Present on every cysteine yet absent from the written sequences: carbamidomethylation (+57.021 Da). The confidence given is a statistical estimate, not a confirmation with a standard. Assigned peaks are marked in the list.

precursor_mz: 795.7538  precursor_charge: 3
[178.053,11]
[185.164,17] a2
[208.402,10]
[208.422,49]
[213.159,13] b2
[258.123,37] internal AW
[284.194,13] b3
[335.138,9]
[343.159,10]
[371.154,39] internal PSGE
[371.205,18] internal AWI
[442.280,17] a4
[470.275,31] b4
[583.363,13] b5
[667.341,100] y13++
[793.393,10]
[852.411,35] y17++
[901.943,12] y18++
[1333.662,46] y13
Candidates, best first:
- IVAWIVPSGEPPAADELADHVAK (confidence 90%)
Modified residues: none; Calculated mass: 2384.2376 Da; Matched intensity: 80%; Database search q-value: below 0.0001; Measured neutral mass: 2384.240 Da

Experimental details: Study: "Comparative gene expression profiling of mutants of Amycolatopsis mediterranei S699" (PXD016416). The sample originates from Amycolatopsis mediterranei S699. Sample details: material: cells. Protein cleavage by trypsin. The instrument used was Q Exactive.